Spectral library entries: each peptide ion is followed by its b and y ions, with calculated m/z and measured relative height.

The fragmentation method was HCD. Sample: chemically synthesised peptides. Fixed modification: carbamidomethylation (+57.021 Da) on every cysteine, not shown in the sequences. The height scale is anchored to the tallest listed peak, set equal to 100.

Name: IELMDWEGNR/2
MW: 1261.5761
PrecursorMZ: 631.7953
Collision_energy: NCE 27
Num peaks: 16
175.119 3 y1+
243.134 100 b2+
289.162 1 y2+
346.183 16 y3+
356.218 33 b3+
454.190 3 y7++
475.226 15 y4+
487.258 2 b4+
510.732 9 y8++
575.253 1 y9++
602.285 3 b5+
661.305 33 y5+
776.332 61 y6+
907.373 59 y7+
1020.457 85 y8+
1149.499 17 y9+

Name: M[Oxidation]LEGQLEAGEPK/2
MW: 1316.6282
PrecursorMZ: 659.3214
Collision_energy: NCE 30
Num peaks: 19
147.113 7 y1+
244.166 78 y2+
261.127 61 b2+
373.208 3 y3+
390.169 52 b3+
430.230 19 y4+
447.191 4 b4+
501.267 36 y5+
575.249 8 b5+
630.309 33 y6+
688.333 4 b6+
743.393 39 y7+
817.376 3 b7+
871.452 14 y8+
928.473 100 y9+
945.435 1 b9+
1057.516 98 y10+
1074.477 4 b10+
1170.600 11 y11+

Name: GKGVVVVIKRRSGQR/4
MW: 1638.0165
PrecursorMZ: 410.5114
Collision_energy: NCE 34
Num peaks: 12
175.119 7 y1+
186.124 5 b2+
400.255 5 y10+++
433.277 18 y11+++
466.300 9 y12+++
485.307 100 y13+++
488.976 1 b14+++
500.810 2 y8++
550.344 6 y9++
599.878 8 y10++
640.420 2 b12++
649.412 10 y11++

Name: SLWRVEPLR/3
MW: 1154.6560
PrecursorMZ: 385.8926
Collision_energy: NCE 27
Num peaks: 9
175.119 6 y1+
201.123 5 b2+
385.256 13 y3+
386.211 2 b6++
478.277 100 y7++
514.298 1 y4+
534.819 6 y8++
543.304 3 b4+
613.367 3 y5+

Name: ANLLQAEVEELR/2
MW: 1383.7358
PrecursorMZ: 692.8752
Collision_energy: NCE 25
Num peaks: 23
175.119 5 y1+
186.087 49 b2+
288.203 7 y2+
299.171 100 b3+
412.255 29 b4+
417.246 8 y3+
487.251 6 y8++
540.314 11 b5+
543.793 7 y9++
546.288 17 y4+
600.335 8 y10++
611.351 7 b6+
645.357 18 y5+
657.357 1 y11++
740.394 3 b7+
774.399 29 y6+
839.462 2 b8+
845.436 71 y7+
968.505 1 b9+
973.495 87 y8+
1086.579 34 y9+
1097.547 1 b10+
1199.663 5 y10+

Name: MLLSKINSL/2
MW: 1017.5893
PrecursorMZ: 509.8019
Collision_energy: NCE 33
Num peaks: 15
132.102 13 y1+
219.134 19 y2+
245.132 100 b2+
333.177 7 y3+
358.216 9 b3+
387.740 1 y7++
445.248 3 b4+
446.261 8 y4+
573.343 2 b5+
574.356 25 y5+
661.388 72 y6+
686.427 5 b6+
774.472 92 y7+
800.470 3 b7+
887.556 20 y8+

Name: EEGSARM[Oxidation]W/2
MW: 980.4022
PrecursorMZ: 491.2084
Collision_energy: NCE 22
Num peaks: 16
205.097 33 y1+
259.092 34 b2+
316.114 2 b3+
333.655 13 y5++
352.133 16 y2+
362.166 62 y6++
389.163 1 b7++
403.146 2 b4+
426.687 6 y7++
508.234 56 y3+
579.271 70 y4+
630.284 3 b6+
666.303 19 y5+
723.324 100 y6+
777.320 7 b7+
852.367 3 y7+

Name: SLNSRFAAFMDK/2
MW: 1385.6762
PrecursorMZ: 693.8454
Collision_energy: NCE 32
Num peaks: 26
147.113 70 y1+
201.123 15 b2+
262.140 100 y2+
315.166 3 b3+
388.706 2 b7++
393.180 50 y3+
402.198 2 b4+
424.225 6 b8++
497.759 5 b9++
536.766 3 y9++
540.249 25 y4+
558.299 15 b5+
593.787 12 y10++
611.286 15 y5+
650.329 6 y11++
682.323 8 y6+
705.368 6 b6+
776.405 22 b7+
829.391 8 y7+
847.442 74 b8+
985.492 3 y8+
994.510 91 b9+
1072.524 5 y9+
1125.551 51 b10+
1186.567 15 y10+
1240.578 71 b11+

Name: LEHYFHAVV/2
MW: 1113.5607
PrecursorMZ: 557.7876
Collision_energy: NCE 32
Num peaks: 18
118.086 3 y1+
217.155 10 y2+
243.134 8 b2+
380.193 13 b3+
414.195 100 b6++
425.251 5 y4+
436.724 10 y7++
449.714 69 b7++
499.248 11 b8++
501.246 2 y8++
543.256 7 b4+
572.319 4 y5+
690.325 10 b5+
735.382 4 y6+
827.383 12 b6+
872.441 5 y7+
898.421 11 b7+
997.489 1 b8+

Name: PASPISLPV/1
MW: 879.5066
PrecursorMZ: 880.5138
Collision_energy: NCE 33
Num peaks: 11
169.097 18 b2+
215.139 35 y2+
256.129 100 b3+
328.223 5 y3+
353.182 24 b4+
415.255 1 y4+
466.266 56 b5+
553.298 56 b6+
625.392 8 y6+
666.382 30 b7+
763.435 2 b8+